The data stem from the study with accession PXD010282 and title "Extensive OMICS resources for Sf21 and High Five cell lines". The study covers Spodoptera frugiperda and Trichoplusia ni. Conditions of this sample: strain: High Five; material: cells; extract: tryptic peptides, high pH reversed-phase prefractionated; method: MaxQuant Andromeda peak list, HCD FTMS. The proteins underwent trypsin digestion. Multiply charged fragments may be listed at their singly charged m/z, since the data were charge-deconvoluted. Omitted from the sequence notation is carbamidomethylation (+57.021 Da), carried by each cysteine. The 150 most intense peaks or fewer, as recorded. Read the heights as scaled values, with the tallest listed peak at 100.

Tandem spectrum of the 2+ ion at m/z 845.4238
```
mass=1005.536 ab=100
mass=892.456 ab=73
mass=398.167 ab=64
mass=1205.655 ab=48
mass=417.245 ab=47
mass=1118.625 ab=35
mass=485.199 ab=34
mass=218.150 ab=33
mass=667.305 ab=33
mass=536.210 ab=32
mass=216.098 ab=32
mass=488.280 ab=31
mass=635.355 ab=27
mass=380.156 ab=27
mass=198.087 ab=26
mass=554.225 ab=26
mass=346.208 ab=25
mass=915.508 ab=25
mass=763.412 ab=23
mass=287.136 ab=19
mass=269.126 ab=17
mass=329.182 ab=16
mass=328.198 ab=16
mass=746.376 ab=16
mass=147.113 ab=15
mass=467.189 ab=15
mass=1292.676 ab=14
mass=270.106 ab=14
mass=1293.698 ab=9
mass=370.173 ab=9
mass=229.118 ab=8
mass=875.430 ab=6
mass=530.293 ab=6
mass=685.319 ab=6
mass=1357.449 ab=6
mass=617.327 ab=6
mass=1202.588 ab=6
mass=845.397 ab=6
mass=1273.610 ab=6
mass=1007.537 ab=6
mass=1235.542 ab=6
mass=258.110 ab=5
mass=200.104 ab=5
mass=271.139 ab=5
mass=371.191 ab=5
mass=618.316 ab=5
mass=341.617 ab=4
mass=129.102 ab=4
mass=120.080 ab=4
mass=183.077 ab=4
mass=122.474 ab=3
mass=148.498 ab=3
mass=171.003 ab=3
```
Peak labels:
y1	147.113
y2	218.150
y3	346.208
y4	417.245
y5	488.280
y6	635.355
y7	763.412
y8	892.456
y9	1005.536
y10	1118.625
y11	1205.655
y12	1292.676
b2	183.077
b3	270.106
b4	398.167
b5	485.199
b7	685.319
b11	1202.588
b12	1273.610
y1-H2O	129.102
y3-H2O	328.198
y3-NH3	329.182
y6-NH3	618.316
y7-NH3	746.376
y8-NH3	875.430
b4-H2O	380.156
b5-H2O	467.189
b6-H2O	554.225
b7-H2O	667.305
a4	370.173
SQ-H2O internal	198.087
AQ internal	200.104
SQ internal	216.098
EQ internal	258.110
ASQ-H2O internal	269.126
AAQ internal	271.139
ASQ internal	287.136
LEQ internal	371.191
imm. F	120.080
Candidates, best first: {"(-17.03)-QASQSSLLEQFAAQAK": "99%"}
Modifications: cyclisation to pyroglutamate on the N-terminus | Calculated mass: 1688.8370 Da | Share of listed intensity explained: 88% | Cleavages seen: 14 of 15 | Observed mass: 1688.833 Da | Residues the ladder does not order: Q1-A2